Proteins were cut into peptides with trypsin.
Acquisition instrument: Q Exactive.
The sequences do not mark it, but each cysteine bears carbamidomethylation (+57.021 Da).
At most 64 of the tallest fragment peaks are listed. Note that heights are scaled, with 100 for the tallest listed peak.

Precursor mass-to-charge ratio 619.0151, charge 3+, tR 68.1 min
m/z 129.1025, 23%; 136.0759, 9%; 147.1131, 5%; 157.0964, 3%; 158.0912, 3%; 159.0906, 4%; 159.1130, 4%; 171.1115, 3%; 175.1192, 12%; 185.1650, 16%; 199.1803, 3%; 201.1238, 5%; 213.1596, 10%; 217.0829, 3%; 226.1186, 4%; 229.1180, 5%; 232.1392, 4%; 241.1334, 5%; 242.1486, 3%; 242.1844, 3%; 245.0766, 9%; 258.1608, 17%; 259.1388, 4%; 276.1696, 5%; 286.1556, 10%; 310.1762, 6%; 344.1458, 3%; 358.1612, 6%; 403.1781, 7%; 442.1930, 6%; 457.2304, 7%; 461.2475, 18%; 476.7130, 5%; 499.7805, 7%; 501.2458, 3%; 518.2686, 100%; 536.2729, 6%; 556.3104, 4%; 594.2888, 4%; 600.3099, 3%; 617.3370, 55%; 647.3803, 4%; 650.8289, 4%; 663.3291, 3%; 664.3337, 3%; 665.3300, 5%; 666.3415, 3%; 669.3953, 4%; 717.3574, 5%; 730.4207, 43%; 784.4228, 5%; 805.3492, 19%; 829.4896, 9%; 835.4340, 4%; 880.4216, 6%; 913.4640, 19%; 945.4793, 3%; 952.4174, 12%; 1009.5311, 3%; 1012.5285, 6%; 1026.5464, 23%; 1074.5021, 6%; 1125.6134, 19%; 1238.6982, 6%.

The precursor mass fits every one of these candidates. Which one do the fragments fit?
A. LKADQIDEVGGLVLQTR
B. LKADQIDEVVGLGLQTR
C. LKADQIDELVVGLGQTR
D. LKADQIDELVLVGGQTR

Final answer: D, LKADQIDELVLVGGQTR. b and y ions matched to peaks: 9 for A, 9 for B, 13 for C and 16 for D.

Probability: 0.98
Identified fragments:
y1 175.12
y2 276.17
y4 461.25
y5 518.27
y6 617.34
y7 730.42
y8 829.49
b2 242.18
b5 556.31
b6 669.40
b7 784.42
b8 913.46
b8++ 457.23
b9 1026.55
b10 1125.61
b11 1238.70
y1-NH3 158.09
y2-NH3 259.14
y5-NH3 501.25
y6-NH3 600.31
VG-CO internal 129.10
VG internal 157.10
LV-CO internal 185.17
ID-CO internal 201.12
LV internal 213.16
DE-CO internal 217.08
ID internal 229.12
QI internal 242.15
DE internal 245.08
IDE internal 358.16